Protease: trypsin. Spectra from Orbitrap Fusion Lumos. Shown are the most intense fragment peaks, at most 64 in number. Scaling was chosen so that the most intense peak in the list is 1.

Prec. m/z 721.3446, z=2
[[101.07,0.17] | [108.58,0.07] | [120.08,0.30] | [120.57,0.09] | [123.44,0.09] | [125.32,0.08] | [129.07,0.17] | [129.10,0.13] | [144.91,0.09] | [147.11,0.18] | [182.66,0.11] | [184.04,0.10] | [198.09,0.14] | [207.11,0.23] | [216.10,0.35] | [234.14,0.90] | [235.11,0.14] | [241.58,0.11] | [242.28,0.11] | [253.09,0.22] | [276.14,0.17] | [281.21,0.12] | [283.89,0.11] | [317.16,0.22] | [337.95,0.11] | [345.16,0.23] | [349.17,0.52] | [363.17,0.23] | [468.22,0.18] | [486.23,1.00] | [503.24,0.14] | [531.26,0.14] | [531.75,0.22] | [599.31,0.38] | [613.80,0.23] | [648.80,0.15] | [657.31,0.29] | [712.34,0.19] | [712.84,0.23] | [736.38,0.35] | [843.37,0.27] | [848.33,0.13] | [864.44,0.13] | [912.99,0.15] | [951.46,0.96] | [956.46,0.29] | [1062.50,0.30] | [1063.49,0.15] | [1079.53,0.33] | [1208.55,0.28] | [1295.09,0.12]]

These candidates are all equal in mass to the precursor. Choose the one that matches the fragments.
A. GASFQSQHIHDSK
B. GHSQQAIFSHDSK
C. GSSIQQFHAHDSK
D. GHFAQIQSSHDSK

A (GASFQSQHIHDSK). Totals of matched b and y ions: 17 for A, 6 for B, 6 for C and 6 for D.

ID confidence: 99%
Ions assigned:
| m/z | ion |
|---|---|
| 101.07 | a2 |
| 120.08 | imm(F) |
| 129.07 | b2 |
| 129.10 | y1-H2O |
| 147.11 | y1 |
| 198.09 | b3-H2O |
| 207.11 | int SF-CO |
| 216.10 | b3 |
| 234.14 | y2 |
| 235.11 | int SF |
| 253.09 | int HD |
| 276.14 | int FQ |
| 345.16 | b4-H2O |
| 349.17 | y3 |
| 363.17 | b4 |
| 468.22 | y4-H2O |
| 486.23 | y4 |
| 503.24 | int HIHD |
| 531.26 | y9-H2O(2+) |
| 531.75 | y9-NH3(2+) |
| 599.31 | y5 |
| 613.80 | y10(2+) |
| 648.80 | y11-NH3(2+) |
| 657.31 | y11(2+) |
| 712.34 | precursor-H2O(2+) |
| 712.84 | precursor-NH3(2+) |
| 736.38 | y6 |
| 843.37 | b8 |
| 864.44 | y7 |
| 951.46 | y8 |
| 956.46 | b9 |
| 1062.50 | y9-NH3 |
| 1079.53 | y9 |
| 1208.55 | b11 |